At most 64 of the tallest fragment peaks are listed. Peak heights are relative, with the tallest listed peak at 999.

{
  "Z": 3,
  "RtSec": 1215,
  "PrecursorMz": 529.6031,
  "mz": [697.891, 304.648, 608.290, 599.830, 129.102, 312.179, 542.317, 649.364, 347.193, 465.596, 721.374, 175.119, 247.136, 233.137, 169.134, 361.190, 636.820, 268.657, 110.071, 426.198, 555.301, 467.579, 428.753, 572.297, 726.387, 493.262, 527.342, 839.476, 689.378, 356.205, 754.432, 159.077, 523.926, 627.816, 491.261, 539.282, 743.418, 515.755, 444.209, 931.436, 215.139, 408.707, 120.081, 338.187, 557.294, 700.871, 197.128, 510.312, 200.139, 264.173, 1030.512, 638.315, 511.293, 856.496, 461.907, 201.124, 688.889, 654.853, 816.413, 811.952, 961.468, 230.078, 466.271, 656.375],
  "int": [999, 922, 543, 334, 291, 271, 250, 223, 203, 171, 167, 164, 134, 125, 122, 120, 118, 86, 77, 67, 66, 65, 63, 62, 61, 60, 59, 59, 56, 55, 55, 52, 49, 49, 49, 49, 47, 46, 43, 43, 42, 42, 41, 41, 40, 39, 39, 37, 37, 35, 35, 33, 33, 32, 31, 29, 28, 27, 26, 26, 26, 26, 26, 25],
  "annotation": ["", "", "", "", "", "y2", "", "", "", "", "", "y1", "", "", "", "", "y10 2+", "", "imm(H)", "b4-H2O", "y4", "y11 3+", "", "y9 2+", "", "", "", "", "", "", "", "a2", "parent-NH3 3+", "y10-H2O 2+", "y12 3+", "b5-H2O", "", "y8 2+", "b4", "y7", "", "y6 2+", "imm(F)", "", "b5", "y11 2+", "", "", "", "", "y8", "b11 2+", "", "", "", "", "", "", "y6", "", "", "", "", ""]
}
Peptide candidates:
* DAKEIVDNFKDHR (99%)
Chemical formula: C68H107N21O23
Error: +1.6 ppm
Intensity explained: 21%
Backbone bonds with an ion: 10 of 12
From protein: Tetratricopeptide TPR_2 repeat protein (Amuc_0544, B2UP12)
Residues: 560-572
Neutral mass: 1585.787 Da
Order taken from the database: N8-F9, K10-D11
Probable co-eluting peptide: RQAHDIPVDNIISEPVRR, charge 4, m/z 529.54; its peaks: b3 356.205, b4 493.262, y4 527.342, b5 608.290, b6 721.374, y6 743.418, y7 856.496

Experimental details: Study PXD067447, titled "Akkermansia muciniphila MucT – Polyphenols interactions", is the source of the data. Organism(s): Akkermansia muciniphila ATCC BAA-835. Conditions of this sample: strain: MucT (ATCC BAA-835); material: cells; medium: basal medium; treatment: vehicle control; time: 21 h. The peptides come from proteins digested with trypsin. Acquired on Orbitrap Exploris 480 with HCD.